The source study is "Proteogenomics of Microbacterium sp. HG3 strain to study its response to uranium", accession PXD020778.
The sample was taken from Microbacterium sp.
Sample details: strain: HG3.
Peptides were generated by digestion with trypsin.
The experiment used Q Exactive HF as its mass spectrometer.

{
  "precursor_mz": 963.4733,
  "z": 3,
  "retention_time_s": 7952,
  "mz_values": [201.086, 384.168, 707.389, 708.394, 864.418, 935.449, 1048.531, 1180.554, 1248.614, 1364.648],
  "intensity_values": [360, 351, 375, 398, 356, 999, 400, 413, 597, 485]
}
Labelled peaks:
864.418  y8
935.449  y9 +A
1048.531  y10 +L
1248.614  y12 +AE
384.168  b3 +HVM[Oxidation]
707.389  b6 +PLI
1364.648  b12
201.086  int. AE
Ranking:
  HVM[Oxidation]PLIQDDDLAYLAELADEMSAAIK, 0.90
Mods: oxidation on M3
Molecular formula: C126H202N30O43S2
Precursor error: -0.1 ppm
Backbone bonds with an ion: 7 of 25
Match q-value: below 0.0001
Neutral mass: 2887.398 Da
Residues whose order the peaks leave open: H1-M3, P4-I6, Q7-A12, Y13-L14, A15-E16, D19-K26